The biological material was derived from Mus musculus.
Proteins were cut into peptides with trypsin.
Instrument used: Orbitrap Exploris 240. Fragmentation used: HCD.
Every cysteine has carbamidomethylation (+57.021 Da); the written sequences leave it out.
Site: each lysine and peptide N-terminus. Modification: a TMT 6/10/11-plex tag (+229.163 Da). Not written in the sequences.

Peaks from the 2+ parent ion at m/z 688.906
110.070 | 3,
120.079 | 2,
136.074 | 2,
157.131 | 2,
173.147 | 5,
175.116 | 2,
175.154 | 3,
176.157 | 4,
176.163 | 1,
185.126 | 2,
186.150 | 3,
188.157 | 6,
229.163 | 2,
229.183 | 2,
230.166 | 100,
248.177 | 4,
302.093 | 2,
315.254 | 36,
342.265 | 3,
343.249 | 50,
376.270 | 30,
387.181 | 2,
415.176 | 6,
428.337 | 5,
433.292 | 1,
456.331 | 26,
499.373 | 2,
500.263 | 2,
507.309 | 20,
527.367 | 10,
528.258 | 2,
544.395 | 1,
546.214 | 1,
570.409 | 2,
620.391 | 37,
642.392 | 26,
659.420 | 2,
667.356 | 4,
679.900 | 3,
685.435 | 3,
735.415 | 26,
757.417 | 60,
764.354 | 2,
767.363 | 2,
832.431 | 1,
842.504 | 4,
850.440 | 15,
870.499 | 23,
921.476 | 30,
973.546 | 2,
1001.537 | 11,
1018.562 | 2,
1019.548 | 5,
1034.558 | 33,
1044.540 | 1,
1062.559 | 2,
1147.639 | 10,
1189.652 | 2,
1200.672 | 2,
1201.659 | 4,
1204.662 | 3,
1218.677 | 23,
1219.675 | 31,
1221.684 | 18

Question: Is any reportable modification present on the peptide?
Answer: The answer is no.

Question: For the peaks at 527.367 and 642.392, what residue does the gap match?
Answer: It works out to 115.025, which fits aspartate (D) (residue mass 115.027).

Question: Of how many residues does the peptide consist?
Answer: A total of 8 residues.

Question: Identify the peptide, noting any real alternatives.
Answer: IIADDLMK
ID confidence: 99%
Runners-up: nothing close

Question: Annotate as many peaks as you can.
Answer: {"intact tag": 230.166, "b5": 757.417, "b1": 343.249, "y3": 620.391, "a1": 315.254, "y7": 1034.558, "y6": 921.476, "y1": 376.270, "b2": 456.331, "y4": 735.415, "b4": 642.392, "b6": 870.499, "y2": 507.309, "y5": 850.440, "b7": 1001.537, "b3": 527.367, "internal IADD": 415.176, "a2": 428.337, "a6": 842.504, "precursor-H2O^2": 679.900, "internal ADD": 302.093, "a7": 973.546, "a3": 499.373, "internal IA": 185.126, "internal IA-CO": 157.131, "y5-H2O": 832.431}

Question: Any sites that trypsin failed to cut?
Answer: No missed sites.

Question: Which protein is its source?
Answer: Adenylate cyclase type 9 (Adcy9, P51830), residues 341 to 348.

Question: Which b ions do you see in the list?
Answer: b1, b2, b3, b4, b5, b6 and b7.